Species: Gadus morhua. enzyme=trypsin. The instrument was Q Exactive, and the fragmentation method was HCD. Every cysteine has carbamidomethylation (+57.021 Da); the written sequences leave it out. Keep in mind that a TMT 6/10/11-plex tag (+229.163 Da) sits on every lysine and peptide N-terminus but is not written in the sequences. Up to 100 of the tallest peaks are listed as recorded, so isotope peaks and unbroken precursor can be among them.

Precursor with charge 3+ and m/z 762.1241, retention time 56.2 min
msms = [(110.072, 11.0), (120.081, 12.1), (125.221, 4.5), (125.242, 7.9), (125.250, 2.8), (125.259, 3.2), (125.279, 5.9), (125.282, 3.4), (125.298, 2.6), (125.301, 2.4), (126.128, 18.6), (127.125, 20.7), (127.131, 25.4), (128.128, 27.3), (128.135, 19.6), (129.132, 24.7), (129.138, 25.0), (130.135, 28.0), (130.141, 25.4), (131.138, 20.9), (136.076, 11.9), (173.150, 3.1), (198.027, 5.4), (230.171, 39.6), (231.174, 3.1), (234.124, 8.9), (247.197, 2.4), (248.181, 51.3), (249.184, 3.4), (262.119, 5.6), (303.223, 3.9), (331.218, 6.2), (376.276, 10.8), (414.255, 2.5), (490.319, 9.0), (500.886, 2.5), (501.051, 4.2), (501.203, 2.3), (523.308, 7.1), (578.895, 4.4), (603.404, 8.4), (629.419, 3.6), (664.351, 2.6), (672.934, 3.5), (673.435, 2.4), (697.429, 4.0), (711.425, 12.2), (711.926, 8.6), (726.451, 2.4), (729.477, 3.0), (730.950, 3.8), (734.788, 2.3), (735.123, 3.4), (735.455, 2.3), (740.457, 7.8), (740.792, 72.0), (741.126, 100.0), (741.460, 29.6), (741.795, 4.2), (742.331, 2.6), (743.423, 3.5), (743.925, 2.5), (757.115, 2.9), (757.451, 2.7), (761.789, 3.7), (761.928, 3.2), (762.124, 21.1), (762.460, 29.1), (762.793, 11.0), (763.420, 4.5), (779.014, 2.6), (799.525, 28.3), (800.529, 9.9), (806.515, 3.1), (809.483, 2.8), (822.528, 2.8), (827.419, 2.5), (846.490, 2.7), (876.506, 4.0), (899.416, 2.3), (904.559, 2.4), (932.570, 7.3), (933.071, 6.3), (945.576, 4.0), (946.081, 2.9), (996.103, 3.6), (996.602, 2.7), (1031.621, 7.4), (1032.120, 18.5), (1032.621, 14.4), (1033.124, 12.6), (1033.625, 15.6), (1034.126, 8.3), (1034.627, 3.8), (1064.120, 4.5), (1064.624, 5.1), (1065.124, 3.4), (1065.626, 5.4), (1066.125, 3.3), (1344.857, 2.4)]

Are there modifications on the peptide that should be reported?
Yes, the peptide carries oxidation on M2.

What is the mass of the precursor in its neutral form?
With 1.00728 as the proton mass, (m/z − 1.00728) × 3 = 2283.350 Da.

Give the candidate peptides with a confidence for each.
#1 TM[Oxidation]YSVLSTKPVLNK - near certain

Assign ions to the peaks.
- tag reporter, 126.128
- tag reporter, 127.125
- tag reporter, 127.131
- tag reporter, 128.128
- tag reporter, 128.135
- tag reporter, 129.132
- tag reporter, 129.138
- tag reporter, 130.135
- tag reporter, 130.141
- tag reporter, 131.138
- Imm-Y, 136.076
- cleaved tag, 230.171
- cleaved tag 13C, 231.174
- a1, 303.223
- b1, 331.218
- y1, 376.276
- b2-CH4SO, 414.255
- y2, 490.319
- y6^2, 578.895
- y3, 603.404
- y7^2, 629.419
- b4-CH4SO, 664.351
- y8^2, 672.934
- y8^2 13C, 673.435
- y9^2, 729.477
- precursor-CH4SO^3, 740.792
- precursor-CH4SO^3 13C, 741.126
- precursor-CH4SO^3 13C2, 741.460
- precursor-CH4SO^3 13C3, 741.795
- b9^2, 743.423
- b9^2 13C, 743.925
- precursor^3, 762.124
- precursor^3 13C, 762.460
- precursor^3 13C2, 762.793
- b5-CH4SO, 763.420
- y10^2, 779.014
- y5, 799.525
- y5 13C, 800.529
- y11^2, 822.528
- b5, 827.419
- b6-CH4SO, 876.506
- y8, 1344.857

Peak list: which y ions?
y1, y2, y3, y5, y6, y7, y8, y9, y10 and y11.